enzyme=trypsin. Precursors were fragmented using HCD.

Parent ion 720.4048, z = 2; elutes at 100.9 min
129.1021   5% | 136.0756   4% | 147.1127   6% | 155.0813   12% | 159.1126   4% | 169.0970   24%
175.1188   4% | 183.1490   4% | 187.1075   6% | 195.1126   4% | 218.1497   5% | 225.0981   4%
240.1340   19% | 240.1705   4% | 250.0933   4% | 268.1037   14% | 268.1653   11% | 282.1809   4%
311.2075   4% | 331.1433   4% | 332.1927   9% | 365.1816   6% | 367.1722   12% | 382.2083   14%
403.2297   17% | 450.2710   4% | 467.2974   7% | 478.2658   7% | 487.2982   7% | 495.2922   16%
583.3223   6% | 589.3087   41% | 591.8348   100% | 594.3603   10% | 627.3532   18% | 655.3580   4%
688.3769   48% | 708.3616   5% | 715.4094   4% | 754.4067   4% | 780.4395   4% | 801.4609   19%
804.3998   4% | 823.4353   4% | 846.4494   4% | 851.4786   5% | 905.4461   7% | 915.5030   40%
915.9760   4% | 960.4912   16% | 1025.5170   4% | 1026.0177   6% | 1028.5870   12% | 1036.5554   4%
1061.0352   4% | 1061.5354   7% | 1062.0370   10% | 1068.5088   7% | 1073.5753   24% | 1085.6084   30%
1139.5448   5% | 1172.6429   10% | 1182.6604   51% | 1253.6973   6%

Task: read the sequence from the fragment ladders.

The precursor at m/z 720.4048, charge 2+, has a neutral mass of 1438.795 Da.

Starting from water plus a proton (19.018), the y series reads from the C-terminus:
y1 147.1127: +128.0949 = K
y2 218.1497: +71.0370 = A
y3 332.1927: +114.0430 = N
y4 403.2297: +71.0370 = A
y5 589.3087: +186.0790 = W
y6 688.3769: +99.0682 = V
y7 801.4609: +113.0840 = L/I
y8 915.5030: +114.0421 = N
y9 1028.5870: +113.0840 = L/I
y10 1085.6084: +57.0214 = G
y11 1182.6604: +97.0520 = P
y12 1253.6973: +71.0369 = A
Intact peptide (MH+) less the final y ion: 186.11 = perhaps S + V (order unknown)

That gives (186.11 Da)APGLNLVWANAK; these steps do not settle the rest. I and L are not distinguished.

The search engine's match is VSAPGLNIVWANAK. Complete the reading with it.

VS weighs 186.100, for the gap of 186.11.
Its calculated mass is 1438.793 Da, and the precursor gives 1438.795.

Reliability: 99%
Matched peaks: 129.1021 = y1-H2O, 147.1127 = y1, 155.0813 = internal PG, 159.1126 = a2, 169.0970 = b2-H2O, 187.1075 = b2, 218.1497 = y2, 240.1340 = b3-H2O, 268.1653 = internal PGL, 332.1927 = y3, 382.2083 = internal PGLN, 403.2297 = y4, 495.2922 = internal PGLNI, 583.3223 = y11-NH3^2+, 589.3087 = y5, 591.8348 = y11^2+, 594.3603 = internal PGLNIV, 627.3532 = y12^2+, 688.3769 = y6, 801.4609 = y7, 915.5030 = y8, 1028.5870 = y9, 1085.6084 = y10, 1182.6604 = y11, 1253.6973 = y12